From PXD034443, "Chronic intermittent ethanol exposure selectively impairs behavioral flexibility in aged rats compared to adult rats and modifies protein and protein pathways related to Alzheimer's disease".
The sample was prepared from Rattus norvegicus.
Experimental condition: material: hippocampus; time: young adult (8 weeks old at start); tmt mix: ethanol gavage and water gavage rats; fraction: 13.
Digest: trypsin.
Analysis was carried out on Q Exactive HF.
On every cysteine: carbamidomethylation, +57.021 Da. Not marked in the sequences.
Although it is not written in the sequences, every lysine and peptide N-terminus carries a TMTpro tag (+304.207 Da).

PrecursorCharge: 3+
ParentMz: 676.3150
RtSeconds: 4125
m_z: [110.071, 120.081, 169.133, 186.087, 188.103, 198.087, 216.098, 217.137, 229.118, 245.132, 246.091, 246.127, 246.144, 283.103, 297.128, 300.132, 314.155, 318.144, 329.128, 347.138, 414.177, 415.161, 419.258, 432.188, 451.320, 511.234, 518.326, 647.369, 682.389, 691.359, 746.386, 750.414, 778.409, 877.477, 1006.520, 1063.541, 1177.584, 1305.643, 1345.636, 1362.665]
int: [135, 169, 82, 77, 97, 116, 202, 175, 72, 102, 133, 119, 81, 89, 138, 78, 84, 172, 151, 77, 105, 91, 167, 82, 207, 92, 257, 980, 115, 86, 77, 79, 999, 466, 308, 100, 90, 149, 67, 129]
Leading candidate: NVEMVEGNQGQMCIN, probability 99%
Modified residues: only the fixed ones
Calculated mass: 2025.9243 Da
Source protein: Hexokinase-1 (Hk1, P05708)
Residues: 692-706
Peptide ends: one end was not made by the enzyme
Order not shown by the fragments: Q11-C13, I14-N15
Peak identities: 186.09 -> int QG, 229.12 -> y2-NH3, 246.14 -> y2, 300.13 -> int GNQ, 419.26 -> b1, 518.33 -> b2, 647.37 -> b3, 750.41 -> a4, 778.41 -> b4, 877.48 -> b5, 1006.52 -> b6, 1063.54 -> b7, 1177.58 -> b8, 1305.64 -> b9, 1345.64 -> b10-NH3, 1362.67 -> b10